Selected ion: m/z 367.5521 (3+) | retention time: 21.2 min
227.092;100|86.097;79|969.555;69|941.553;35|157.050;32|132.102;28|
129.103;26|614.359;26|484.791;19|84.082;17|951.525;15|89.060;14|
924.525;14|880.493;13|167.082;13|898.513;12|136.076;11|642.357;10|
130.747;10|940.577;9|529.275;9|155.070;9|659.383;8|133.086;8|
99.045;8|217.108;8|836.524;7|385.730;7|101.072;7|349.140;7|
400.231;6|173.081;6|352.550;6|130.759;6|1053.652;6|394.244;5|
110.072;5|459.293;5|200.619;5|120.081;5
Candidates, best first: {"RKDEIKQAL": "99%"}
Modifications: none | Calculated monoisotopic mass: 1099.6350 Da | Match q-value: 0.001 | Source protein: COMM domain-containing protein 8 (COMMD8, Q9NX08) | Residues: 97-105 | Taxon: Homo sapiens | Precursor neutral mass: 1099.634 Da | Order taken from the database: R1-D3
Peak labels: Imm-L/I = 86.097, b8 = 969.555, a8 = 941.553, y1 = 132.102, a5 = 614.359, Imm-K-NH3 = 84.082, b7 = 898.513, b5 = 642.357, b4 = 529.275, b6^2 = 385.730, Imm-Q = 101.072, b3 = 400.231, y4 = 459.293, b3^2 = 200.619

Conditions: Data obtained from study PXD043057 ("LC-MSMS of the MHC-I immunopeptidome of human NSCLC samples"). The sample was sourced from Homo sapiens. Proteogenomic study of the MHC class I immunopeptidome of primary non-small cell lung cancer tumors, using sample-specific RNA-seq databases to identify MHC I-associated peptides and classify them as mutated or unmutated tumor antigens. All runs are tumor samples from individual patients, some injected twice, with no treatment or control groups. Conditions of this sample: material: lung tumor tissue; clinical group: non-small cell lung carcinoma; extract: MHC class I immunoprecipitation (W6/32), eluted peptides. The experiment did not involve protease digestion of the sample. Spectra were acquired on orbitrap.